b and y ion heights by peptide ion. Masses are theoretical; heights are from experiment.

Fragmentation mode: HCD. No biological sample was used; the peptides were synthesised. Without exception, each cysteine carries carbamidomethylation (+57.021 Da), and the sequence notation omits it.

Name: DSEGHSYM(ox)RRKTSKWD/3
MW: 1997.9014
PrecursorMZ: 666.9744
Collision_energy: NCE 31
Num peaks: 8
203.07 222 b2
320.12 444 y2
526.19 111 b5
737.37 222 y11++
805.90 222 y12++
834.41 555 y13++
840.40 999 b14++
898.93 222 y14++

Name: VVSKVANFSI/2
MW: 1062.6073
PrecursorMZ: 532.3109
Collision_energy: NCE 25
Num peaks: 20
132.10 320 y1
199.14 589 b2
219.13 549 y2
286.18 30 b3
349.71 20 b7++
366.20 70 y3
423.25 170 b8++
466.76 190 b9++
480.25 40 y4
482.78 20 y9++
513.34 50 b5
551.28 20 y5
584.38 140 b6
650.35 20 y6
698.42 220 b7
778.45 40 y7
845.49 380 b8
865.48 999 y8
932.52 210 b9
964.55 100 y9

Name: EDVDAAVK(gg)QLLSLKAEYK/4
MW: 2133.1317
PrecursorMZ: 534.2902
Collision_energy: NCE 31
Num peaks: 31
147.11 180 y1
245.08 150 b2
310.18 569 y2
319.68 30 y5++
376.22 60 y6++
419.74 370 y7++
439.22 40 y3
476.28 509 y8++
478.95 679 y11+++
510.26 180 y4
511.97 679 y12+++
530.21 70 b5
532.82 430 y9++
535.65 609 y13+++
559.33 579 y14+++
596.85 639 y10++
597.67 629 y15+++
601.25 80 b6
630.69 130 y16+++
638.35 200 y5
669.04 50 y17+++
692.36 40 b12++
717.92 999 y11++
751.43 120 y6
767.45 549 y12++
802.97 490 y13++
838.47 579 y7
896.00 230 y15++
951.55 180 y8
1064.64 90 y9
1192.69 30 y10

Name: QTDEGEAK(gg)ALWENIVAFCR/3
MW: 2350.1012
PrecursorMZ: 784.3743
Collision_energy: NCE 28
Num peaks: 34
175.12 40 y1
230.11 80 b2
326.67 10 y5++
335.15 90 y2
345.14 20 b3
474.18 30 b4
482.22 200 y3
522.73 10 b9++
553.26 549 y4
579.28 20 b10++
597.79 60 y9++
652.32 999 y5
654.33 80 y10++
660.25 40 b6
672.31 20 b11++
731.28 60 b7
736.84 20 b12++
765.41 200 y6
793.86 40 b13++
810.92 40 y12++
846.44 40 y13++
850.40 50 b14++
879.45 450 y7
939.47 40 y15++
973.42 30 b8
1003.99 20 y16++
1008.49 380 y8
1044.46 40 b9
1061.50 30 y17++
1112.03 20 y18++
1157.54 60 b10
1194.57 280 y9
1307.66 90 y10
1378.69 60 y11

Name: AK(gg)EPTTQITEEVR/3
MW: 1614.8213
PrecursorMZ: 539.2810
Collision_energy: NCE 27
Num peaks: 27
175.12 50 y1
274.19 90 y2
314.18 60 b2
317.16 80 y5++
321.17 20 b5++
371.69 20 b6++
373.71 40 y6++
403.23 100 y3
435.72 80 b7++
437.74 20 y7++
443.22 150 b3
488.26 10 y8++
492.26 30 b8++
532.27 250 y4
538.78 150 y9++
540.28 20 b4
542.79 40 b9++
587.31 50 y10++
607.31 10 b10++
633.32 999 y5
641.33 180 b5
742.37 110 b6
746.40 500 y6
870.43 340 b7
874.46 110 y7
975.51 40 y8
983.52 30 b8

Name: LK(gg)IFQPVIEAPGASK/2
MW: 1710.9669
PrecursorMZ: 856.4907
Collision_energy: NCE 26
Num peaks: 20
147.11 140 y1
234.14 40 y2
356.23 350 b2
459.26 380 y5
469.31 360 b3
530.29 140 y6
616.38 170 b4
659.34 220 y7
744.44 450 b5
772.42 110 y8
841.49 20 b6
871.49 30 y9
940.56 60 b7
968.54 999 y10
1053.65 70 b8
1096.60 220 y11
1182.69 60 b9
1243.67 440 y12
1253.73 140 b10
1356.75 480 y13

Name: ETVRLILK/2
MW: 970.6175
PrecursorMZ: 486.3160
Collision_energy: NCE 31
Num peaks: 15
147.11 839 y1
231.10 40 b2
260.20 460 y2
300.18 100 b5++
356.72 50 b6++
371.27 30 y6++
373.28 40 y3
413.26 20 b7++
421.79 170 y7++
599.35 370 b5
642.47 60 y5
712.44 999 b6
741.53 150 y6
825.52 789 b7
842.58 100 y7

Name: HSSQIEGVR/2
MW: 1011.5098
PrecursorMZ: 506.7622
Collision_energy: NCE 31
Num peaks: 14
175.12 140 y1
225.10 460 b2
312.13 10 b3
331.21 140 y3
440.19 30 b4
460.25 100 y4
553.27 30 b5
573.34 90 y5
682.32 30 b6
701.39 110 y6
739.34 30 b7
788.43 709 y7
838.41 20 b8
875.46 999 y8

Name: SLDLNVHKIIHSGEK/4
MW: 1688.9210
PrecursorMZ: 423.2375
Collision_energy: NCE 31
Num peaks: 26
147.11 140 y1
201.12 999 b2
276.16 20 y2
279.14 50 y5++
316.15 30 b3
333.18 90 y3
335.68 30 y6++
350.20 10 y9+++
383.22 20 y10+++
392.22 20 y7++
420.21 210 y4
421.24 60 y11+++
456.27 70 y8++
458.93 100 y12+++
497.28 250 y13+++
524.80 430 y9++
557.27 190 y5
574.33 120 y10++
631.35 390 y11++
670.35 150 y6
679.38 20 b12++
687.90 70 y12++
745.41 90 y13++
783.44 170 y7
911.53 120 y8
1048.59 40 y9

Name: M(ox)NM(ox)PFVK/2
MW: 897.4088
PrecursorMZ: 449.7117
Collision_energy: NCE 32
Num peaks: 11
147.11 779 y1
246.18 410 y2
262.09 350 b2
319.17 50 y5++
376.19 80 y6++
393.25 140 y3
409.12 280 b3
490.30 999 y4
637.34 250 y5
653.24 50 b5
751.38 170 y6

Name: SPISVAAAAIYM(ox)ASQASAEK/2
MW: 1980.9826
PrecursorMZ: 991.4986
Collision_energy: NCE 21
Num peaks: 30
147.11 190 y1
276.16 90 y2
347.19 190 y3
434.22 300 y4
484.28 140 b5
505.26 220 y5
555.31 310 b6
626.35 240 b7
633.32 110 y6
697.39 380 b8
720.35 230 y7
768.43 549 b9
791.39 210 y8
799.40 130 y16++
842.91 80 y17++
881.51 519 b10
938.42 440 y9
1044.57 170 b11
1101.49 999 y10
1191.61 130 b12
1214.57 579 y11
1262.64 110 b13
1285.61 639 y12
1349.68 100 b14
1356.65 440 y13
1427.68 390 y14
1498.72 390 y15
1548.77 200 b16
1635.80 100 b17
1835.88 90 b19